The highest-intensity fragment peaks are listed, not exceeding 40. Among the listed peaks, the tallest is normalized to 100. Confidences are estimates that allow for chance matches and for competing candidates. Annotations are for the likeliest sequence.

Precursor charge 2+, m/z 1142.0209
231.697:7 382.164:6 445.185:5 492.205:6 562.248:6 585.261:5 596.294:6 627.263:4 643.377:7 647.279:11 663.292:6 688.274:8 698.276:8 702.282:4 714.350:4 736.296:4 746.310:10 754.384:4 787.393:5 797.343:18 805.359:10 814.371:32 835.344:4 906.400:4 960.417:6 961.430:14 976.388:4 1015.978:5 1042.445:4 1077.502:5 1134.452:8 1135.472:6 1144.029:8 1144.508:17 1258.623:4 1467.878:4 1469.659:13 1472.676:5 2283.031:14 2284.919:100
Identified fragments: 814.371 (b8); 797.343 (b8-NH3); 2283.031 (parent); 1469.659 (y14); 698.276 (b7-NH3); 960.417 (y9); 663.292 (y6)
Leading candidate: DNLGNSNVPDSPIPAEC(+57.02)EAAGR - 0.60
Observed mass: 2282.027 Da

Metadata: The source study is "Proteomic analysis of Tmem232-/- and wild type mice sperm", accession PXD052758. Sample organism: Mus musculus. Conditions of this sample: material: sperm from caudal epididymis; time: 8 weeks old; multiplexed genotypes: Tmem232 knockout and wild type. Proteolytic enzyme: trypsin. The mass spectrometer was timsTOF Pro. Note that fragments of known charge are reported as if singly charged.